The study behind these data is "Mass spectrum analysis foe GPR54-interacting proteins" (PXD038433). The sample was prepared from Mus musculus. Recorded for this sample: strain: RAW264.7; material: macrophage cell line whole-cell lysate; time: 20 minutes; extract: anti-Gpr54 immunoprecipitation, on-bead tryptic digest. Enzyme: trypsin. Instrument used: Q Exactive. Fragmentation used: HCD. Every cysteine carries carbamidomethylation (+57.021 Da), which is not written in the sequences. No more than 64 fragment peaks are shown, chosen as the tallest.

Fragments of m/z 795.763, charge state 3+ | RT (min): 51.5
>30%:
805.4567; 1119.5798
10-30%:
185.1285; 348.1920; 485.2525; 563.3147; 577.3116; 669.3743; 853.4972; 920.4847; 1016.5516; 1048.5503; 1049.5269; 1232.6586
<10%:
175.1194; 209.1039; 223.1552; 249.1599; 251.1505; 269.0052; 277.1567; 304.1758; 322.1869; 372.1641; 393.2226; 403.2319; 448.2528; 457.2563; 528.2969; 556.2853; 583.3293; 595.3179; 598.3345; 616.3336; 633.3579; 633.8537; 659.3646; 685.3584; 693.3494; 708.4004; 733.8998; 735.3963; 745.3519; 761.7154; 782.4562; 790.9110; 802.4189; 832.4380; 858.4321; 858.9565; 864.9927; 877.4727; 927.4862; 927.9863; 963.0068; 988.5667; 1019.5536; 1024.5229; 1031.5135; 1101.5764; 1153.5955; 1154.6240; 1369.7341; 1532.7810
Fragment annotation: 175.12: y1, 448.25: y4, 595.32: y5, 708.40: y6, 805.46: y7, 403.23: y7 2+, 920.48: y8, 1048.55: y9, 1119.58: y10, 1232.66: y11, 1369.73: y12, 685.36: y12 2+, 1532.78: y13, 802.42: y14 2+, 858.96: y15 2+, 927.49: y16 2+, 963.01: y17 2+, 1019.55: y18 2+, 185.13: b2, 348.19: b3, 669.37: b6, 782.46: b7, 853.50: b8, 1016.55: b9, 1153.60: b10, 577.31: b10 2+, 633.85: b11 2+, 790.91: b14 2+, 1031.51: y9-NH3, 1101.58: y10-H2O, 988.57: a9, 209.10: int. AH, 223.16: int. HL-CO, 249.16: int. LY-CO, 251.15: int. HL, 277.16: int. LY, 322.19: int. LAH, 372.16: int. AYH, 393.22: int. AHLA, 485.25: int. YLAH, 927.99: y16 2+ M+1
Leading candidate: ALYLAHLAYHLAQDPLFSSVR
Estimated confidence: very strong
Competing matches: nothing close
Modified residues: none
Elemental formula: C112H169N29O29
Monoisotopic mass: 2384.2641 Da
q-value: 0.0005
Protein: Nucleolar protein 6 (Nol6, Q8R5K4)
Residues: 213-233
Taxon: Mus musculus
Measured neutral mass: 2384.267 Da
Order not fixed by the main ion series: A1-L2, S18-V20